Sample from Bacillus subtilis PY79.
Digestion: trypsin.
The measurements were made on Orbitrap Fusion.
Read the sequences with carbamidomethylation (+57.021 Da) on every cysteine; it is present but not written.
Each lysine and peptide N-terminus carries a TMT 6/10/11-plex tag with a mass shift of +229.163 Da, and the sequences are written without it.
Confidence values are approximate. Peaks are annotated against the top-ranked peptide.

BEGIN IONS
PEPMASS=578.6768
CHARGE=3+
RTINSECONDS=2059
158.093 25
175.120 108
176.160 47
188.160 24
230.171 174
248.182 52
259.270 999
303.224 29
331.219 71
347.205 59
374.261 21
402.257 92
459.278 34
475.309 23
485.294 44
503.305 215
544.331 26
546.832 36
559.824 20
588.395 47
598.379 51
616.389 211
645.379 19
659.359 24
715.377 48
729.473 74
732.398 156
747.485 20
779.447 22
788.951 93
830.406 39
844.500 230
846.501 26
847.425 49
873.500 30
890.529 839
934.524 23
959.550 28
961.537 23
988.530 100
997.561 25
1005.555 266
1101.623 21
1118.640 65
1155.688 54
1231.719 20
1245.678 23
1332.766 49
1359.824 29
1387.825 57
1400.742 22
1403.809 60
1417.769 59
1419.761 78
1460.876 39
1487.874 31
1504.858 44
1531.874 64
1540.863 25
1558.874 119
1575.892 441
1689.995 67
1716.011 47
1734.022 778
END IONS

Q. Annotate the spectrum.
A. y1 +R (175.120), y3 +TA (347.205), y6 +GKE (890.529), y7 +D (1005.555), y8 +I (1118.640), y8^2 (559.824), y9 +I (1231.719), y10 +T (1332.766), y11 +A (1403.809), b1 +T (331.219), b2 +A (402.257), b3 +T (503.305), b4 +I (616.389), b5 +I (729.473), b6 +D (844.500), b9 +GKE (1387.825), y1-NH3 (158.093), y6-NH3 (873.500), y7-NH3 (988.530), y8-NH3 (1101.623), b3-H2O (485.294), b4-H2O (598.379), a1 (303.224), a2 (374.261), a3 (475.309), a4 (588.395), a9 (1359.824), prec (1734.022), int GKE (544.331), int GKET (645.379), int DGKE (659.359), whole tag (230.171)

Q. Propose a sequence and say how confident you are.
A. TATIIDGKETAR
Chance of being right: 99%
Lower-ranked matches: nothing close